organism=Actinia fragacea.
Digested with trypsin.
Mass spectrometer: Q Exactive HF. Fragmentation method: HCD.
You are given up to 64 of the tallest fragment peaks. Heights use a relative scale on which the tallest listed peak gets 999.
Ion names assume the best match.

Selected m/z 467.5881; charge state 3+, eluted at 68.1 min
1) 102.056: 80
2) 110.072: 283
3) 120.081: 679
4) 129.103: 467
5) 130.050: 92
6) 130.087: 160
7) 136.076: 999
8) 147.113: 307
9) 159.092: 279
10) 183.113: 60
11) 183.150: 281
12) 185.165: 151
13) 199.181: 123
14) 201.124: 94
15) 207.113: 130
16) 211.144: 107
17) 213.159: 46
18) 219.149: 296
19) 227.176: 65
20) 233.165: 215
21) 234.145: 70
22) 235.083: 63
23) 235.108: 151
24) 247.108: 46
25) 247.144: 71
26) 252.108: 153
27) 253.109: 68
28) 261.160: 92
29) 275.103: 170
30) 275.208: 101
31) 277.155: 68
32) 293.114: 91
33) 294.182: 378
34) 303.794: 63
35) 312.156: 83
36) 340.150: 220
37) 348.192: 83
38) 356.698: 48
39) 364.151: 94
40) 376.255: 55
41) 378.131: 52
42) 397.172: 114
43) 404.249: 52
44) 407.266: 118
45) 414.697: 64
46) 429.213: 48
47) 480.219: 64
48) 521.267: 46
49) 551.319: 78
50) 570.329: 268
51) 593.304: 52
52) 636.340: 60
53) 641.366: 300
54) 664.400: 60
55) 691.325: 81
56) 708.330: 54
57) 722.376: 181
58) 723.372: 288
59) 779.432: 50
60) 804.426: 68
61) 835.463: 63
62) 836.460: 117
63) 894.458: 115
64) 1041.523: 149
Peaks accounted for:
147.11  y1 +K
275.21  y2 +K
404.25  y3 +E
551.32  y4 +F
664.40  y5 +L
779.43  y6 +D
894.46  y7 +D
1041.52  y8 +F
521.27  y8^2+
261.16  b2 +IF
129.10  y1-H2O
130.09  y1-NH3
233.17  a2
378.13  FDD internal
102.06  immonium E
120.08  immonium F
Proposed peptide: IFVFDDLFEKK (high)
Modifications: none | Precursor error: +2.6 ppm | Matched intensity: 28%